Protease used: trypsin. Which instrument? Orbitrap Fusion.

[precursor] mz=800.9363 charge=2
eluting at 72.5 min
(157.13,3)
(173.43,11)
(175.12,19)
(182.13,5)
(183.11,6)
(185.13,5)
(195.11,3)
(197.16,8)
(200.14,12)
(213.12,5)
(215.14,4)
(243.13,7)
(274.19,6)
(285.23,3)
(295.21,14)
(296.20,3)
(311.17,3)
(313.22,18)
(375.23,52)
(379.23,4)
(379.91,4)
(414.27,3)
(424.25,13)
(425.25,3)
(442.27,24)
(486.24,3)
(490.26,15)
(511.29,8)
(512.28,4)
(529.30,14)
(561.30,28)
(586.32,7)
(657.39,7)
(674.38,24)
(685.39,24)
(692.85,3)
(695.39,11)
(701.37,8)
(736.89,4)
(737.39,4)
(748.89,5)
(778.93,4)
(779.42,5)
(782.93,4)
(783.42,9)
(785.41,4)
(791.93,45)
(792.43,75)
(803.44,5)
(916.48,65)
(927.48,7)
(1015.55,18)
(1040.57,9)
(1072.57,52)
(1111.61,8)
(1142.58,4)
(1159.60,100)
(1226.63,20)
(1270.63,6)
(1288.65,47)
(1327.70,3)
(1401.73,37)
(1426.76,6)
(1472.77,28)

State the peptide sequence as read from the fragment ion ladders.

The 2+ precursor at m/z 800.9363 corresponds to a neutral mass of 1599.858 Da.

Stepping through the y ions from the C-terminus, beginning from water plus a proton (19.018):
y1 175.12: +156.10 = R
y2 274.19: +99.07 = V
y3 375.23: +101.04 = T
y4 490.26: +115.03 = D
y5 561.30: +71.04 = A
y6 674.38: +113.08 = L/I
y8 916.48: +242.10 = a gap (could be N + Q, in either order)
y9 1015.55: +99.07 = V
y10 1072.57: +57.02 = G
y11 1159.60: +87.03 = S
y12 1288.65: +129.05 = E
y13 1401.73: +113.08 = L/I
y14 1472.77: +71.04 = A
Step from the final y ion to the whole peptide (MH+): 128.10 = K

Take a proton (1.007) as the start and read the b series from the N-terminus:
b2 200.14: +199.13 = a gap (could be A + K, in either order)
b3 313.22: +113.08 = L/I
b4 442.27: +129.05 = E
b5 529.30: +87.03 = S
b6 586.32: +57.02 = G
b7 685.39: +99.07 = V
b9 927.48: +242.09 = a gap (could be N + Q, in either order)
b10 1040.57: +113.09 = L/I
b11 1111.61: +71.04 = A
b12 1226.63: +115.02 = D
b13 1327.70: +101.07 = T
b14 1426.76: +99.06 = V
Delta (MH+ - H2O - last b): 156.09 = R

Sequence with mass gaps: KALESGV[242.09 Da]LADTVR. Read L as L or I.

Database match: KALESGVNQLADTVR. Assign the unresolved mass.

- NQ: calculated 242.102, observed 242.09
Calculated mass 1599.858 Da; observed 1599.858 Da.

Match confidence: very high
Explained peaks: 157.13 = int(AL-CO), 175.12 = y1, 182.13 = b2-H2O, 183.11 = b2-NH3, 185.13 = int(AL), 200.14 = b2, 215.14 = int(LE-CO), 243.13 = int(LE), 274.19 = y2, 285.23 = a3, 295.21 = b3-H2O, 296.20 = b3-NH3, 313.22 = b3, 375.23 = y3, 414.27 = a4, 424.25 = b4-H2O, 442.27 = b4, 490.26 = y4, 511.29 = b5-H2O, 529.30 = b5, 561.30 = y5, 586.32 = b6, 657.39 = a7, 674.38 = y6, 685.39 = b7, 692.85 = y13-NH3++, 701.37 = y13++, 736.89 = y14++, 737.39 = y14++ M+1, 785.41 = y7-NH3, 791.93 = p-H2O++, 792.43 = p-NH3++, 916.48 = y8, 927.48 = b9, 1015.55 = y9, 1040.57 = b10, 1072.57 = y10, 1111.61 = b11, 1142.58 = y11-NH3, 1159.60 = y11, 1226.63 = b12, 1270.63 = y12-H2O, 1288.65 = y12, 1327.70 = b13, 1401.73 = y13, 1426.76 = b14, 1472.77 = y14